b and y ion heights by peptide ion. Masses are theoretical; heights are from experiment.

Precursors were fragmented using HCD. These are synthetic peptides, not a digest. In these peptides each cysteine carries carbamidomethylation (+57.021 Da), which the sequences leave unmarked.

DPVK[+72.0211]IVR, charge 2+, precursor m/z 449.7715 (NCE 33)
175.119	37	y1
213.087	26	b2
274.187	18	y2
294.197	2	y4 2+
312.155	6	b3
343.732	5	y5 2+
387.271	40	y3
392.258	25	y6 2+
512.271	5	b4
587.388	100	y4
686.456	54	y5
783.509	5	y6

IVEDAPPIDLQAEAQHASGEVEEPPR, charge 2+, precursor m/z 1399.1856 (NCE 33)
175.119	58	y1
213.160	16	b2
272.172	8	y2
369.224	89	y3
457.229	14	b4
498.267	22	y4
726.378	18	y6
864.434	12	b16 2+
912.442	14	y8
999.474	40	y9
1070.511	45	y10
1135.556	100	y21 2+
1207.570	37	y11
1335.629	21	y12
1406.666	35	y13
1535.708	29	y14
1606.746	36	y15
1734.804	16	y16
1847.888	23	y17
1962.915	11	y18

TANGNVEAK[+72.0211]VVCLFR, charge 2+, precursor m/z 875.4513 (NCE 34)
173.092	66	b2
175.119	100	y1
322.187	48	y2
344.156	14	b4
435.271	42	y3
458.199	19	b5
557.268	37	b6
1463.767	44	y12

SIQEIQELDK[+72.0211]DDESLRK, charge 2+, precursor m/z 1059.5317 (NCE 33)
147.113	3	y1
201.123	28	b2
303.214	11	y2
329.182	62	b3
416.298	6	y3
458.225	100	b4
503.330	22	y4
531.775	2	y8 2+
571.309	17	b5
632.373	39	y5
699.367	3	b6
710.352	2	y11 2+
747.400	38	y6
774.381	8	y12 2+
828.410	8	b7
830.923	8	y13 2+
862.427	26	y7
895.444	7	y14 2+
941.494	3	b8
959.474	8	y15 2+
1062.543	73	y8
1177.570	73	y9
1290.654	63	y10
1419.696	76	y11
1547.755	81	y12
1660.839	33	y13
1789.881	16	y14

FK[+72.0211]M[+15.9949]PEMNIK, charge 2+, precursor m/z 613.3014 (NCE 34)
147.113	47	y1
260.197	20	y2
348.192	58	b2
374.240	9	y3
495.227	8	b3
505.280	15	y4
539.767	4	y8 2+
731.376	100	y6
878.411	27	y7

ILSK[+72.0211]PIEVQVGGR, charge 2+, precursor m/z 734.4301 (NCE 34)
175.119	5	y1
227.175	11	b2
232.140	1	y2
289.162	4	y3
314.207	2	b3
388.230	2	y4
477.772	7	y9 2+
514.324	1	b4
516.289	4	y5
577.830	3	y10 2+
615.357	7	y6
744.400	8	y7
857.484	5	y8
954.537	100	y9
1154.653	4	y10
1241.685	19	y11
1354.769	1	y12

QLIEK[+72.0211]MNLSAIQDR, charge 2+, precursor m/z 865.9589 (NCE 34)
175.119	100	y1
242.150	52	b2
355.234	11	b3
418.204	22	y3
602.326	11	y5
689.358	47	y6
802.442	20	y7
916.485	50	y8
1047.525	74	y9
1247.641	54	y10
1376.684	75	y11
1489.768	34	y12

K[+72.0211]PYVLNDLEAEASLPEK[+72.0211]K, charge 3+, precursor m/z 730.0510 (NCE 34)
147.113	21	y1
287.166	7	y4 2+
298.176	9	b2
347.229	32	y2
451.735	9	b7 2+
461.239	10	b3
508.277	7	b8 2+
560.308	17	b4
572.798	14	b9 2+
573.324	100	y4
608.316	7	b10 2+
673.392	10	b5
686.408	9	y5
708.356	7	b12 2+
773.440	22	y6
787.435	6	b6
844.477	22	y7
902.462	60	b7
973.520	12	y8
1015.546	17	b8
1044.557	8	y9
1144.589	16	b9
1173.600	5	y10
1215.626	10	b10